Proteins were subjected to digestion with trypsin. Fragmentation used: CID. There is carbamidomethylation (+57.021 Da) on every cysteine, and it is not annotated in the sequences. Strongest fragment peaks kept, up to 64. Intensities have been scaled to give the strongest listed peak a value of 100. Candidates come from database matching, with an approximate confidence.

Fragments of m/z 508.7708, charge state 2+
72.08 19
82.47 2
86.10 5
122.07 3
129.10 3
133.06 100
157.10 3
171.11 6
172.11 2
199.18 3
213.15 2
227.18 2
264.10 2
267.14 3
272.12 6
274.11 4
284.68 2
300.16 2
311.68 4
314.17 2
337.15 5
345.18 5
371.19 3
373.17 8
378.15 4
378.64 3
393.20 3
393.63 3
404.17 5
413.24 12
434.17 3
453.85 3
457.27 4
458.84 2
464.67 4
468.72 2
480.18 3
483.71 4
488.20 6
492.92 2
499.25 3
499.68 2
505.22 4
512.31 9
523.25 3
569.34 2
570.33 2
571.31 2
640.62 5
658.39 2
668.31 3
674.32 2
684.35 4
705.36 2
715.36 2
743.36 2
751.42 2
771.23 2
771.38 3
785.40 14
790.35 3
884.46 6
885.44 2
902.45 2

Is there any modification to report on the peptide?
No modification to report.

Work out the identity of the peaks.
y1 (133.06), y4 (404.17), y5 (505.22), b2 (171.11), b3 (300.16), b4 (413.24), b5 (512.31), b8 (785.40), b9 (884.46), y3-17 (272.12), y5-17 (488.20), V immonium (72.08), L/I immonium (86.10)

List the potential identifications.
VAEIVTDGVN (probable, 90%)

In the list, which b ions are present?
b2, b3, b4, b5, b8 and b9.